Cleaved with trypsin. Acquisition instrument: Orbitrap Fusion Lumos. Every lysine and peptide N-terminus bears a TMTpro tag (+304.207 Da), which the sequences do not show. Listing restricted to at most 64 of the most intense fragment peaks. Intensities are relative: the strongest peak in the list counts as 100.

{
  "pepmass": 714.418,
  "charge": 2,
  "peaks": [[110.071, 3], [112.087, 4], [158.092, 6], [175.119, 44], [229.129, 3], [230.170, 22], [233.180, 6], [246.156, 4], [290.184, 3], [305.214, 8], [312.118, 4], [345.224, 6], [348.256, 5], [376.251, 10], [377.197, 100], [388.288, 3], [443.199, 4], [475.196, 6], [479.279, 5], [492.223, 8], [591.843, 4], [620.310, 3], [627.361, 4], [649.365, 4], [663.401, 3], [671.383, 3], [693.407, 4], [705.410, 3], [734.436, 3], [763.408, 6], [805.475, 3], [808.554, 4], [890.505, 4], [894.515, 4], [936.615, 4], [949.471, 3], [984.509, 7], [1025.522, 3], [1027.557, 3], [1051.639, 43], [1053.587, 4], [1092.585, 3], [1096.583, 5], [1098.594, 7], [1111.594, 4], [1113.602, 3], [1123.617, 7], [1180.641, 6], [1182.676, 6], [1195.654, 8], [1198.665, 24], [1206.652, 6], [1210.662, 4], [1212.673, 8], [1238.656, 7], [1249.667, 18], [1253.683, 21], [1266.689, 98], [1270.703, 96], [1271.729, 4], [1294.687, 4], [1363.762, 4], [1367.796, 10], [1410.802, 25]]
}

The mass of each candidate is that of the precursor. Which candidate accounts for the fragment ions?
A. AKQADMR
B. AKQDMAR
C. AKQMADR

B = AKQDMAR.

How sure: near certain
Peaks accounted for: {"112.087": "imm R-NH3", "158.092": "y1-NH3", "175.119": "y1", "229.129": "y2-NH3", "246.156": "y2", "305.214": "intact tag", "348.256": "a1", "376.251": "b1", "377.197": "y3", "475.196": "y4-NH3", "492.223": "y4", "591.843": "b5^2", "627.361": "b6^2", "705.410": "p-H2O^2", "808.554": "b2", "936.615": "b3", "1051.639": "b4", "1182.676": "b5"}